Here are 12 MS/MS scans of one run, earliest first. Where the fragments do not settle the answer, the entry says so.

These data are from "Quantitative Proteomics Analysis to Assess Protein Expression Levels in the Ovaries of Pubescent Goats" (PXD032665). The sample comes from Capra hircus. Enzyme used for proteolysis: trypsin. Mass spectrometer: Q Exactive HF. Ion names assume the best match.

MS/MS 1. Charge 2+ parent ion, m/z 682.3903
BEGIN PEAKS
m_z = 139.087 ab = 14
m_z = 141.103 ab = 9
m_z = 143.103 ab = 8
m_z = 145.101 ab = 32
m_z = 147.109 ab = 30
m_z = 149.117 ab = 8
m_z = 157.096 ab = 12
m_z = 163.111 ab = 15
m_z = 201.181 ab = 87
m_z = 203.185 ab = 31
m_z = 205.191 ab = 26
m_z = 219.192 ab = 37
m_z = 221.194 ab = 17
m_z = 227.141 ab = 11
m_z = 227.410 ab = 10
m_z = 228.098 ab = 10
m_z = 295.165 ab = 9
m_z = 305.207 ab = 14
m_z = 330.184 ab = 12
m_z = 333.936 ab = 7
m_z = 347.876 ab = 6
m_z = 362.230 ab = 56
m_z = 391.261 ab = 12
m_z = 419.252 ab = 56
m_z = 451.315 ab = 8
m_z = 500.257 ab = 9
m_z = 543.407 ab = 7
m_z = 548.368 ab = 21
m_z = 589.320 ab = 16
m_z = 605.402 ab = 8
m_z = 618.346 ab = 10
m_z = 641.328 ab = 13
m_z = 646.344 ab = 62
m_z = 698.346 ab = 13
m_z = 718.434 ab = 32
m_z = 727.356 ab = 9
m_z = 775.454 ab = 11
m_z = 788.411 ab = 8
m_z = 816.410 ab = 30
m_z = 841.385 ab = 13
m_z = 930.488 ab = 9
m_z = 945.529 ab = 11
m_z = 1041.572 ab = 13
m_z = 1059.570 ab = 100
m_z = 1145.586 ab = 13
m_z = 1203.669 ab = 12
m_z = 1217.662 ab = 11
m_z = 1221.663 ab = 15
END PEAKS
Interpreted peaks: internal GP(ox)G = 228.098, b1 = 362.230, a2 = 391.261, b2 = 419.252, y1 = 451.315, y2 = 548.368, b4 = 589.320, a5 = 618.346, b5 = 646.344, y4 = 718.434, y5 = 775.454, a7 = 788.411, b7 = 816.410, y7 = 945.529
Top hit: (itraq8)-GGP(ox)GGP(ox)GPK(itraq8)
ID confidence: more likely than not
Precursor neutral mass: 1362.766 Da

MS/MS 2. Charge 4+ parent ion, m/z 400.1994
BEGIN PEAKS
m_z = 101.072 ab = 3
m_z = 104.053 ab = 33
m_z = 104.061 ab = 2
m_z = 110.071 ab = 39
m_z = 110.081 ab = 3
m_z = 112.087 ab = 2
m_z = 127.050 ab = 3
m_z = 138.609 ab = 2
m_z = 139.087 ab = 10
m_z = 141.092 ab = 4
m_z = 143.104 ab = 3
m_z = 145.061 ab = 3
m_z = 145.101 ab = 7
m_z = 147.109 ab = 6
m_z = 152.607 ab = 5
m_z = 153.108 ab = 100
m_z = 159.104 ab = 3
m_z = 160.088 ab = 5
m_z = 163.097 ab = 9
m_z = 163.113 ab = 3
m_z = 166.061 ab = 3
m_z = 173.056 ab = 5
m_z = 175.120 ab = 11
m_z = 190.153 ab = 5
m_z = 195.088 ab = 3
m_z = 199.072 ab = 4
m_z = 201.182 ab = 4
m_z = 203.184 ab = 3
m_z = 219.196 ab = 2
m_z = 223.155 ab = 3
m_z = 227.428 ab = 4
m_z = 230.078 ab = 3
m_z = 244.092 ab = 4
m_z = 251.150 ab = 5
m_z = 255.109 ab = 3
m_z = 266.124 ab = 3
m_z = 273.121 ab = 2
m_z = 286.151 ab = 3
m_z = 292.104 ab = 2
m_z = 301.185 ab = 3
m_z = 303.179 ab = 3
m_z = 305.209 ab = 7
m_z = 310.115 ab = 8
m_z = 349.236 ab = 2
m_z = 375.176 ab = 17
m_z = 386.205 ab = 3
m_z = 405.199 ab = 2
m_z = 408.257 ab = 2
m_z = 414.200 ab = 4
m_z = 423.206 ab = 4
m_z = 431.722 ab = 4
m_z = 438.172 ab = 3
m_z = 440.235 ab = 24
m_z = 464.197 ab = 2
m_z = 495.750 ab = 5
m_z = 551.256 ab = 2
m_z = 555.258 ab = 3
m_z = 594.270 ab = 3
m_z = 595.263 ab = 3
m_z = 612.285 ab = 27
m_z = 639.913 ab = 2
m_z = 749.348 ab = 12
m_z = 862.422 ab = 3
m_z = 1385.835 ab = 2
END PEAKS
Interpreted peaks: imm Q = 101.072, imm M = 104.053, imm H = 110.071, imm R-NH3 = 112.087, internal GN(deam)-CO = 145.061, internal GN(deam) = 173.056, y1 = 175.120, internal HG = 195.088, internal LH-CO = 223.155, internal GN(deam)G = 230.078, internal N(deam)GA = 244.092, internal LH = 251.150, internal HQ = 266.124, y2-NH3 = 286.151, y2 = 303.179, internal HGD = 310.115, y6^2+ = 375.176, a1 = 408.257, y3-NH3 = 423.206, y7^2+ = 431.722, internal GDHQ = 438.172, y3 = 440.235, y9^2+ = 495.750, y4 = 555.258, y5-H2O = 594.270, y5-NH3 = 595.263, y5 = 612.285, y6 = 749.348, y7 = 862.422
Top hit: (itraq8)-MGN(deam)GALHGDHQR
ID confidence: highly likely
Precursor neutral mass: 1596.768 Da

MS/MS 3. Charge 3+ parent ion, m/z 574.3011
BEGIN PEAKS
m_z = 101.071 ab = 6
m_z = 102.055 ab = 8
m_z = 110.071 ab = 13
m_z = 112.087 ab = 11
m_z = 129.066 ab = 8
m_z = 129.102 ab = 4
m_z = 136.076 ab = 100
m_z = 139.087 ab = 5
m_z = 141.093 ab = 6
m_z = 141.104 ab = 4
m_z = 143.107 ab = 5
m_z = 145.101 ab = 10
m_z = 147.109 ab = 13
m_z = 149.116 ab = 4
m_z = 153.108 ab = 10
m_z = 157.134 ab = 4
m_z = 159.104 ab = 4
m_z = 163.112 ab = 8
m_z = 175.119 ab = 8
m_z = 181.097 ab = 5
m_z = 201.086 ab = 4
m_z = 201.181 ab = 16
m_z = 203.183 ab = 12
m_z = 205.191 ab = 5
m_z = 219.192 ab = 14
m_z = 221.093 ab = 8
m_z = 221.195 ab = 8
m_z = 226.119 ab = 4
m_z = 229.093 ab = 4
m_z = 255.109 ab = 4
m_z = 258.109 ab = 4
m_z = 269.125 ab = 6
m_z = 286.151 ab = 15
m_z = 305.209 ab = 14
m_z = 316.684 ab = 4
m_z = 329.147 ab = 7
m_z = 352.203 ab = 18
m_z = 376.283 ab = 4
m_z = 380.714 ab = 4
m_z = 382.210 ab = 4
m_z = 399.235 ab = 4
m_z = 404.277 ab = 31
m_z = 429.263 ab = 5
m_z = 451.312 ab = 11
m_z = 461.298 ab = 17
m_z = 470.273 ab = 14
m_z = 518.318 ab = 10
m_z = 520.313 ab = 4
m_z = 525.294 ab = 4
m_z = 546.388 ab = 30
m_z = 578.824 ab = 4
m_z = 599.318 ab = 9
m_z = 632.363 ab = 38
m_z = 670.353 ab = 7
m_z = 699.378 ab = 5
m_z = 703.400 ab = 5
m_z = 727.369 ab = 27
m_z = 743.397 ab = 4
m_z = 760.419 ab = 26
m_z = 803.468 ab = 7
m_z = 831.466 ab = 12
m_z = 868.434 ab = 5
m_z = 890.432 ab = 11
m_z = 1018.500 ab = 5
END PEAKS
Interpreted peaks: internal AG-CO = 101.071, imm E = 102.055, imm R-NH3 = 112.087, internal AG = 129.066, imm Y = 136.076, y1 = 175.119, internal AE = 201.086, internal YG = 221.093, internal GGN = 229.093, internal GAE = 258.109, y2-NH3 = 269.125, y2 = 286.151, internal GAEA = 329.147, a1 = 376.283, y3-NH3 = 382.210, y3 = 399.235, b1 = 404.277, b2 = 461.298, y4 = 470.273, b3 = 518.318, y5 = 599.318, b4 = 632.363, y6 = 670.353, b5 = 703.400, y7 = 727.369, b6-NH3 = 743.397, b6 = 760.419, a7 = 803.468, b7 = 831.466, y8 = 890.432, y10 = 1018.500
Top hit: (itraq8)-VGGNAGAYGAEALE(-h2o)R
ID confidence: highly likely
Precursor neutral mass: 1719.881 Da

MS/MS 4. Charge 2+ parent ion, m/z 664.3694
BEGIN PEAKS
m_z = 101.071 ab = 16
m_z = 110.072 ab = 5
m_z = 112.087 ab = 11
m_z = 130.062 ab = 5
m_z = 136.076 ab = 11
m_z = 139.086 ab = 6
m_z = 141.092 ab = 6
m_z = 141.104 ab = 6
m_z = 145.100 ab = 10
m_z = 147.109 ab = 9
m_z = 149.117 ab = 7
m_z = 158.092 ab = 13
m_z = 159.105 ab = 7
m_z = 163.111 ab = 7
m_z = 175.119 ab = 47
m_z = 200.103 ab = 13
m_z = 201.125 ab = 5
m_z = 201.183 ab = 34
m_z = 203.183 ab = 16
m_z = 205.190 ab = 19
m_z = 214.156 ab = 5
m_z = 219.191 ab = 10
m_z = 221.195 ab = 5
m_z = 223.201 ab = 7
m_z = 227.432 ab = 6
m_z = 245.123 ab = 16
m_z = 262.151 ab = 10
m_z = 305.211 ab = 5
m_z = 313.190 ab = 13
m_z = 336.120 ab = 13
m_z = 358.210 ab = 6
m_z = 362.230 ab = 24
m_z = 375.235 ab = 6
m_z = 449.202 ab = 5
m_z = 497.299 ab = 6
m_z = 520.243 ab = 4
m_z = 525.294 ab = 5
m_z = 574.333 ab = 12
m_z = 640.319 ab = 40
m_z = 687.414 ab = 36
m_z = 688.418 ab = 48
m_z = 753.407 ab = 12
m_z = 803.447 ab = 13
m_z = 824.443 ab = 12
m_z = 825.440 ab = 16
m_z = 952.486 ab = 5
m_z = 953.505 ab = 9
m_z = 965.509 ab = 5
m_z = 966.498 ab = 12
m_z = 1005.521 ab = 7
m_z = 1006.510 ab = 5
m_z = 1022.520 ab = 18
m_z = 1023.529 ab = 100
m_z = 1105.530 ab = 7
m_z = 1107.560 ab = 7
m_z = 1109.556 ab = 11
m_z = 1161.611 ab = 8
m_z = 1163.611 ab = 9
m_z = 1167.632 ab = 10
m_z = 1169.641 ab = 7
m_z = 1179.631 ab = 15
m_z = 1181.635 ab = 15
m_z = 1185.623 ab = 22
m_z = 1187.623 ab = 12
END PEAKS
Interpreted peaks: imm Q = 101.071, imm R-NH3 = 112.087, imm Y = 136.076, y1-NH3 = 158.092, y1 = 175.119, y2-NH3 = 245.123, y2 = 262.151, intact tag = 305.211, y3-NH3 = 358.210, b1 = 362.230, y3 = 375.235, a2 = 497.299, b2 = 525.294, y5 = 574.333, b3 = 640.319, y6 = 687.414, y6 isotope = 688.418, b4 = 753.407, b5 = 824.443, b5 isotope = 825.440, b6 = 952.486, y8 = 965.509
Top hit: (itraq8)-GYDIAQISR picked at isotope +1
ID confidence: almost certain
Precursor neutral mass: 1326.724 Da (M+1 peak)

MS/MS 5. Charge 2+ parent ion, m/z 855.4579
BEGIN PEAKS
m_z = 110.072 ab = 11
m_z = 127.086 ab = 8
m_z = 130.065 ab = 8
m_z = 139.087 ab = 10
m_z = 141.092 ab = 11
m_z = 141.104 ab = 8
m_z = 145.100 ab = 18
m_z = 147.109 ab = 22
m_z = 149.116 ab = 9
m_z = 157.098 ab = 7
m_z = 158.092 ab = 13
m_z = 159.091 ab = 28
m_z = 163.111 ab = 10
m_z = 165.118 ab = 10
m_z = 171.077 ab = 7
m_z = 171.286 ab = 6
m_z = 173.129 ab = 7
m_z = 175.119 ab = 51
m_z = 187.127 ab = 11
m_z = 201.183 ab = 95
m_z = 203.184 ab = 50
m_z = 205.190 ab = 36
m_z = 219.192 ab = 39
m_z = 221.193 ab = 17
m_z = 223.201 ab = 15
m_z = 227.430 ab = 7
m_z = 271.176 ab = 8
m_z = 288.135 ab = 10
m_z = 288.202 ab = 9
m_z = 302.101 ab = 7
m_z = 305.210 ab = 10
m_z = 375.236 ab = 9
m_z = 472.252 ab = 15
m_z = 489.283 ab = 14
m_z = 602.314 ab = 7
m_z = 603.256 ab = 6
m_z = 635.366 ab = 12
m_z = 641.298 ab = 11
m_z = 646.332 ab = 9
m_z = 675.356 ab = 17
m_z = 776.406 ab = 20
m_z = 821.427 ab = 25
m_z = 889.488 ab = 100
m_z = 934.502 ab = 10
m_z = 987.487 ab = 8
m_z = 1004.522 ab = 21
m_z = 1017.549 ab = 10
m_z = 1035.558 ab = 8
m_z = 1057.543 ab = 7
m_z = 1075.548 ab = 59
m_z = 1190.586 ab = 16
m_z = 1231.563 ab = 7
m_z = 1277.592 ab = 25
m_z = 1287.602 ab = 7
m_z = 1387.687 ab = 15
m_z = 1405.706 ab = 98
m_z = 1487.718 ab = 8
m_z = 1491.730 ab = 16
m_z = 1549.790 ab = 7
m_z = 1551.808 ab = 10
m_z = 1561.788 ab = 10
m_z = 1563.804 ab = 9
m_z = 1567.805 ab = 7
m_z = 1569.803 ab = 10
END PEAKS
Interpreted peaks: y1-NH3 = 158.092, imm W = 159.091, y1 = 175.119, y2-NH3 = 271.176, internal TW = 288.135, y2 = 288.202, internal DAD = 302.101, intact tag = 305.210, y3 = 375.236, y4-NH3 = 472.252, y4 = 489.283, b8-H2O^2+ = 602.314, b3 = 635.366, y5 = 675.356, y6 = 776.406, b5 = 821.427, y7 = 889.488, b6 = 934.502, y8-NH3 = 987.487, y8 = 1004.522, b7-H2O = 1017.549, b7 = 1035.558, y9-H2O = 1057.543, y9 = 1075.548, y10 = 1190.586, y11 = 1277.592, b10-NH3 = 1405.706
Top hit: (itraq8)-KSDADLTWNSLR
ID confidence: highly likely
Precursor neutral mass: 1708.901 Da

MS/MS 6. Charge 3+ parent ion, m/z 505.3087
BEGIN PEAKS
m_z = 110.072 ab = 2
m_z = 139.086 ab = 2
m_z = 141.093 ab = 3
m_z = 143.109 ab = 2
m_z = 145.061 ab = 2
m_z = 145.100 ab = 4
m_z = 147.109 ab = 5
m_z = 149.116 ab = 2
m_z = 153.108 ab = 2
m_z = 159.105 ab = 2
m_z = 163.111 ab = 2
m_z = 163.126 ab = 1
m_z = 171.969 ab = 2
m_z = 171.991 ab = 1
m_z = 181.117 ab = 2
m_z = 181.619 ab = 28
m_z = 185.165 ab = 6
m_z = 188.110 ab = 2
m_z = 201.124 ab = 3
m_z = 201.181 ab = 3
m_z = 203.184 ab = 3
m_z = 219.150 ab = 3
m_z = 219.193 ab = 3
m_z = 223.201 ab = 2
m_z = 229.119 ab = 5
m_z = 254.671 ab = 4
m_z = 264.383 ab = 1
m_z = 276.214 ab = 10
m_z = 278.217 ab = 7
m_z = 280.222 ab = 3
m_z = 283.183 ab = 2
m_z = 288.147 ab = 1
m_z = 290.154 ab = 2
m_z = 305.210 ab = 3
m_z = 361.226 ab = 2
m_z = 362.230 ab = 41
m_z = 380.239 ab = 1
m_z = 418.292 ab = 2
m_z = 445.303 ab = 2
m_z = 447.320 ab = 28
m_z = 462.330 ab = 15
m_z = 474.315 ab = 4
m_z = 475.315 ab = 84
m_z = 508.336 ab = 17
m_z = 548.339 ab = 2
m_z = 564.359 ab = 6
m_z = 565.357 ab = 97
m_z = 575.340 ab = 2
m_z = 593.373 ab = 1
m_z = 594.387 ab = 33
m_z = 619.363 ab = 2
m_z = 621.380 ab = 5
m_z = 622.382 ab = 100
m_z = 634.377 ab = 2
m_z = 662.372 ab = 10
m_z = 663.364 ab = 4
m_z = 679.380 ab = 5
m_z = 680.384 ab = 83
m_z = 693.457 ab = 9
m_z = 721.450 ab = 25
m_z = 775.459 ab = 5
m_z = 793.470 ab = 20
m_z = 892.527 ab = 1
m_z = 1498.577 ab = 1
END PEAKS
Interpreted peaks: y2^2+ = 254.671, intact tag = 305.210, b1 = 362.230, a2 = 447.320, b2 = 475.315, y2 = 508.336, a3 = 594.387, b3 = 622.382, y3-H2O = 662.372, y3 = 680.384, a4 = 693.457, b4 = 721.450, y4-H2O = 775.459, y4 = 793.470, y5 = 892.527
Top hit: (itraq8)-GLFVID(cam)GK(itraq8)
ID confidence: more likely than not
Precursor neutral mass: 1512.904 Da

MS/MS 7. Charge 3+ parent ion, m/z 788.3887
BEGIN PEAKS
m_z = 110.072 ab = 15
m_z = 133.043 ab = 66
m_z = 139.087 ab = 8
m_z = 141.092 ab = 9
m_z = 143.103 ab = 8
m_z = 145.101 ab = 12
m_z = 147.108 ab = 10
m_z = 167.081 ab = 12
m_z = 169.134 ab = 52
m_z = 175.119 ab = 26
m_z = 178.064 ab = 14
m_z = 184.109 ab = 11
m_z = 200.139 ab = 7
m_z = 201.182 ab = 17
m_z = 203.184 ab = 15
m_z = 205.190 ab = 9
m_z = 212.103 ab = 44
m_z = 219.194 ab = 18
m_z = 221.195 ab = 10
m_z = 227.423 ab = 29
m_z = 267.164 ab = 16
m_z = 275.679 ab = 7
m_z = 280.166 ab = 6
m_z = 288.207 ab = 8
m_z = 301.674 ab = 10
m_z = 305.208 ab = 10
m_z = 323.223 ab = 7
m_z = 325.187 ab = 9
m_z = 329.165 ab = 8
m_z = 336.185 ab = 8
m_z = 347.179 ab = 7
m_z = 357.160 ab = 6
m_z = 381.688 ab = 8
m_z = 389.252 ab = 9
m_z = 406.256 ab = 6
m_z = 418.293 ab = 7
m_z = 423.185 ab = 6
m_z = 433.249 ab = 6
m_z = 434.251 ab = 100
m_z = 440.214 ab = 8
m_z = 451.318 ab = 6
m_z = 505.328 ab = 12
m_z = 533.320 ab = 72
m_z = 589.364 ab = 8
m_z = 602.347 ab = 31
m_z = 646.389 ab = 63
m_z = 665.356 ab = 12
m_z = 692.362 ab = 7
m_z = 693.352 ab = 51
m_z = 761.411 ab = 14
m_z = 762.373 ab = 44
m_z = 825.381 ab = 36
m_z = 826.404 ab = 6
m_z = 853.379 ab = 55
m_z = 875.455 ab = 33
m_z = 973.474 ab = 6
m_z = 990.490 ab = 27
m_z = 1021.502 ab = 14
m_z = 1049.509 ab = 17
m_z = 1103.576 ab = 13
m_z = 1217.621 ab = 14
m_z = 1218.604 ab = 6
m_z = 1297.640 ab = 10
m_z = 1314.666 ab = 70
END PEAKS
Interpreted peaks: imm C(cam) = 133.043, y1 = 175.119, internal PN-CO = 184.109, internal PN = 212.103, y2 = 288.207, internal PNL = 325.187, internal C(cam)PV = 357.160, y3 = 389.252, a1 = 406.256, b1 = 434.251, internal PNLN(deam) = 440.214, a2 = 505.328, b2 = 533.320, y5 = 589.364, y6 = 646.389, a3 = 665.356, b3 = 693.352, y7 = 761.411, b4 = 853.379, y8 = 875.455, y9-NH3 = 973.474, y9 = 990.490, b6 = 1049.509, y10 = 1103.576, y11 = 1217.621, y12-NH3 = 1297.640, y12 = 1314.666
Top hit: (itraq8)-EVC(cam)C(cam)PVPNLN(deam)NDGSITLR
ID confidence: highly likely
Precursor neutral mass: 2362.144 Da

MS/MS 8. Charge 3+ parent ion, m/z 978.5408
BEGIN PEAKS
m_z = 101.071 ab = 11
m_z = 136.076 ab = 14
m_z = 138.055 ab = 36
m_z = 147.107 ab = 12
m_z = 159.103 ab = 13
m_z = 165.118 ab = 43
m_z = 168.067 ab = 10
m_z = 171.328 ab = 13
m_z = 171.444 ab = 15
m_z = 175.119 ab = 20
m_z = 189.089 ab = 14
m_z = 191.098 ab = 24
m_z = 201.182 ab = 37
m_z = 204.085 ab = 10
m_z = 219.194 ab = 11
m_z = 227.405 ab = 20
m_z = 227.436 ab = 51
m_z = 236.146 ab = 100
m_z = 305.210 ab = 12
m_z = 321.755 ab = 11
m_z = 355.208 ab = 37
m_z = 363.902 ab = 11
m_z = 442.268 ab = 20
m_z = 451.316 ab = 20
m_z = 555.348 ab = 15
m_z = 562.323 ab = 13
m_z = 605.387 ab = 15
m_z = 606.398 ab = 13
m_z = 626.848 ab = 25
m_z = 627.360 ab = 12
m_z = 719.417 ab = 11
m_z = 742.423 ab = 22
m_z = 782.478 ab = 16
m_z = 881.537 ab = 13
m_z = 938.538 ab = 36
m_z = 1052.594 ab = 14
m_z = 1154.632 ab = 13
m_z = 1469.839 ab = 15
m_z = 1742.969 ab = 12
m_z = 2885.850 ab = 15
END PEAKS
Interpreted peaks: imm Q = 101.071, y1 = 175.119, intact tag = 305.210, b1 = 442.268, b2 = 555.348, b7^2+ = 562.323, b8^2+ = 626.848, y6-H2O = 627.360, y7 = 742.423, b4 = 782.478, b5 = 881.537, y9 = 938.538, y10 = 1052.594
Top hit: (itraq8)-HLVQVQNENVMLTANPVPLNSGVR
ID confidence: highly likely
Precursor neutral mass: 2932.601 Da

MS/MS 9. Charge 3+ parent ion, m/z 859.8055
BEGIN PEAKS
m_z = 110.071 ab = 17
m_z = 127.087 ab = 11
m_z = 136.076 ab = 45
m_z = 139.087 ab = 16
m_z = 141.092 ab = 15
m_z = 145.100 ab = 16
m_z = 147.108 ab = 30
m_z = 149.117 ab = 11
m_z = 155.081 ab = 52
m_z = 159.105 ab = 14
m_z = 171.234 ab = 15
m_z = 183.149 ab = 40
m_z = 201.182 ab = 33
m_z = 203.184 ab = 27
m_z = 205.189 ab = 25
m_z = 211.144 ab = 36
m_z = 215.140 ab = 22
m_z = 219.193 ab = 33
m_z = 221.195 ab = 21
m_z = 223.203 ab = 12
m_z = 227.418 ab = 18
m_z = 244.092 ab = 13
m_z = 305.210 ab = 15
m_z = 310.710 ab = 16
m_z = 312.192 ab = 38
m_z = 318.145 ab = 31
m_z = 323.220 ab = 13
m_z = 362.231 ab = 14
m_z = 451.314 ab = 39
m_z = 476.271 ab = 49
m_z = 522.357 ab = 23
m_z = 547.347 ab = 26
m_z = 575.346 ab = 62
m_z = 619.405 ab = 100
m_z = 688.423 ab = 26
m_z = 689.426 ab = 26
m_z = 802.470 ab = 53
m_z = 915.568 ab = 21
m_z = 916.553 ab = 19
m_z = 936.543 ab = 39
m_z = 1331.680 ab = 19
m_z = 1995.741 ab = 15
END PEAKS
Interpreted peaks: internal PG-CO = 127.087, imm Y = 136.076, internal PG = 155.081, internal PL-CO = 183.149, internal PL = 211.144, internal LT = 215.140, internal N(deam)GA = 244.092, intact tag = 305.210, internal PLT = 312.192, internal PGY = 318.145, b1 = 362.231, y1 = 451.314, b2 = 476.271, y2 = 522.357, a3 = 547.347, b3 = 575.346, y3 = 619.405, b4 = 688.423, b5 = 802.470, b6 = 915.568, y6 = 936.543
Top hit: (itraq8)-GNVLNLN(deam)GAGDPLTPGYPAK(itraq8)
ID confidence: highly likely
Precursor neutral mass: 2576.395 Da

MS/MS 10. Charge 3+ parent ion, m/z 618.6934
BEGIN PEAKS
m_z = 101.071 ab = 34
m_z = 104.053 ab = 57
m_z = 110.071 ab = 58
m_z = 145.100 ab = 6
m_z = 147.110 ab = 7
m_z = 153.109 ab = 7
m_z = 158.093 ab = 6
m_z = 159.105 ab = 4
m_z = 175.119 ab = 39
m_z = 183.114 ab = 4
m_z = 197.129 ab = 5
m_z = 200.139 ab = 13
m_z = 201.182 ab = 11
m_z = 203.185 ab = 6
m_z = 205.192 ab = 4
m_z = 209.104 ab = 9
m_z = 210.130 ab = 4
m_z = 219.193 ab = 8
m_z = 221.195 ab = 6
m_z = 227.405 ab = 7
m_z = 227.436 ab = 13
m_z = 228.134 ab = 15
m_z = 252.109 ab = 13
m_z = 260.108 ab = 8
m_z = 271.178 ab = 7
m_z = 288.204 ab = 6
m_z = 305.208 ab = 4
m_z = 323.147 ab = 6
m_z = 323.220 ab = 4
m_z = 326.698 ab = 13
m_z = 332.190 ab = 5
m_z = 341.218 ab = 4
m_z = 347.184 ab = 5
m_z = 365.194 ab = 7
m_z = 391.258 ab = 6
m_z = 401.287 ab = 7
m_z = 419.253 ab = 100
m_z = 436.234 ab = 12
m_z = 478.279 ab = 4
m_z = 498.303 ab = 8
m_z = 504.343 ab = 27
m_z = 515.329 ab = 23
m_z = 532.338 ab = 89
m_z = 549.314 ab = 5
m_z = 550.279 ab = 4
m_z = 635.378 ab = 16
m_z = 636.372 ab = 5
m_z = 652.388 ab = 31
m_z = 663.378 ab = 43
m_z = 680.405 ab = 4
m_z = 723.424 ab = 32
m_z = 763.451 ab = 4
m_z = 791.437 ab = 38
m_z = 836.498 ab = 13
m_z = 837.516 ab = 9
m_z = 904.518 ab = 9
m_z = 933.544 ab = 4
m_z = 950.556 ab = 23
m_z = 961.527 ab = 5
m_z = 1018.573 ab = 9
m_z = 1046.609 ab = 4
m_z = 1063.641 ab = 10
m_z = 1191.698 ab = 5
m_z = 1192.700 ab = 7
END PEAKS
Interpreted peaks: imm Q = 101.071, imm M = 104.053, imm H = 110.071, y1-NH3 = 158.093, y1 = 175.119, internal LN-CO = 200.139, internal AH = 209.104, internal LN = 228.134, internal HN = 252.109, internal MQ = 260.108, y2-NH3 = 271.178, y2 = 288.204, internal AHN = 323.147, y5^2+ = 326.698, internal LNL = 341.218, internal HNL = 365.194, a1 = 391.258, y3 = 401.287, b1 = 419.253, internal HNLL = 478.279, y4-NH3 = 498.303, a2 = 504.343, y4 = 515.329, b2 = 532.338, a3 = 635.378, y5 = 652.388, b3 = 663.378, y6 = 723.424, b4 = 791.437, y7 = 836.498, b5 = 904.518, y8 = 950.556, b6 = 1018.573, y9-NH3 = 1046.609, y9 = 1063.641, y10 = 1191.698
Top hit: (itraq8)-NLMQLNLAHNLLR
ID confidence: more likely than not
Precursor neutral mass: 1853.058 Da

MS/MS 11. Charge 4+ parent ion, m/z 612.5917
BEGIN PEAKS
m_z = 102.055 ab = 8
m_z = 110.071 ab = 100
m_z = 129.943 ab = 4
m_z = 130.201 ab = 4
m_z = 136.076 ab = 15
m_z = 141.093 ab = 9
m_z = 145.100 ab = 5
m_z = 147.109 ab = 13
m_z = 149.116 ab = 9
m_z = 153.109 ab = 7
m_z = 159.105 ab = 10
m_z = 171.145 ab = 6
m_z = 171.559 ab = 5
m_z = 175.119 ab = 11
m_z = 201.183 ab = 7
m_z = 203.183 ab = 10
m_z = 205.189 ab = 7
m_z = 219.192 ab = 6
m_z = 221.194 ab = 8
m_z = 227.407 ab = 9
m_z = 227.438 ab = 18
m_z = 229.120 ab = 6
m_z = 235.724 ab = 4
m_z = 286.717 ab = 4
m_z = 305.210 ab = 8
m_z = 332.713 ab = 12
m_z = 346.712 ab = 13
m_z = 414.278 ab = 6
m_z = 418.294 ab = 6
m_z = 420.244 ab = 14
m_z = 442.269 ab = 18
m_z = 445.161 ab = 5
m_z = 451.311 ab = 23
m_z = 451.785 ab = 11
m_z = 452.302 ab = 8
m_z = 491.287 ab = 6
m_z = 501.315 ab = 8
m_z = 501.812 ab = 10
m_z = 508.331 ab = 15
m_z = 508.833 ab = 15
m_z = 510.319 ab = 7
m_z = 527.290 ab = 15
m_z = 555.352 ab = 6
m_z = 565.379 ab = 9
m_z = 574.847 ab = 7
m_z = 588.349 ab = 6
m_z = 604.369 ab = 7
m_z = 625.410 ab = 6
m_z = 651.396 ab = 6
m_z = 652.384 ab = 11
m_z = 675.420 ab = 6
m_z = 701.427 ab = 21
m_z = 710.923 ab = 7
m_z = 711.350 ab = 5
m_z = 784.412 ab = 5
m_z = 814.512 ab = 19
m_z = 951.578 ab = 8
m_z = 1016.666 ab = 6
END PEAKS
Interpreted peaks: imm H = 110.071, y1 = 175.119, intact tag = 305.210, b3^2+ = 346.712, a1 = 414.278, b4^2+ = 420.244, b1 = 442.269, b6^2+ = 527.290, b2 = 555.352, y5 = 588.349, y6 = 701.427, y7 = 814.512, y8 = 951.578
Top hit: (itraq8)-HLHFVDVDDLHIITQALR picked at isotope +1
ID confidence: almost certain
Precursor neutral mass: 2446.338 Da (M+1 peak)

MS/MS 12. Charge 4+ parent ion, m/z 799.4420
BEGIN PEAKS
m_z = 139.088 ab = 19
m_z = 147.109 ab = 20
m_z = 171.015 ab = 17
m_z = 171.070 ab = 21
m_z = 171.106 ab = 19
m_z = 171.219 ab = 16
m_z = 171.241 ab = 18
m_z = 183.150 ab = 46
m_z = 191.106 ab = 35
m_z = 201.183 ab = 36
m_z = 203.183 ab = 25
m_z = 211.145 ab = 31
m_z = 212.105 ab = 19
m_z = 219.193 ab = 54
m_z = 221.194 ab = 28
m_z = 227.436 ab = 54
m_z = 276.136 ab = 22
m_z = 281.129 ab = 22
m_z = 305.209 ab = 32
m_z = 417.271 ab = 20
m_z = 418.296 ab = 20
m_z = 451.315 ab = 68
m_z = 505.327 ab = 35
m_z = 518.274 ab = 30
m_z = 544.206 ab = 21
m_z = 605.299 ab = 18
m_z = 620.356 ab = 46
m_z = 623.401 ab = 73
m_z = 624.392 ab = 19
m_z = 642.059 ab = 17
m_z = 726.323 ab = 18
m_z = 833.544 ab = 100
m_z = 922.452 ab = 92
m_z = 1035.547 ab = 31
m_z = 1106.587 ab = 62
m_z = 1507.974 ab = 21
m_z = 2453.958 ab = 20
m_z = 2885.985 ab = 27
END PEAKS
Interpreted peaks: internal IP-CO = 183.150, internal IP = 211.145, intact tag = 305.209, y5^2+ = 417.271, y1 = 451.315, b2 = 505.327, b3 = 620.356, y3 = 623.401, y5 = 833.544, b6 = 922.452, b7 = 1035.547, b8 = 1106.587
Top hit: (itraq8)-SIN(deam)MGNIAFQGTPGGPGGSLSIPITAK(itraq8)
ID confidence: highly likely
Precursor neutral mass: 3193.739 Da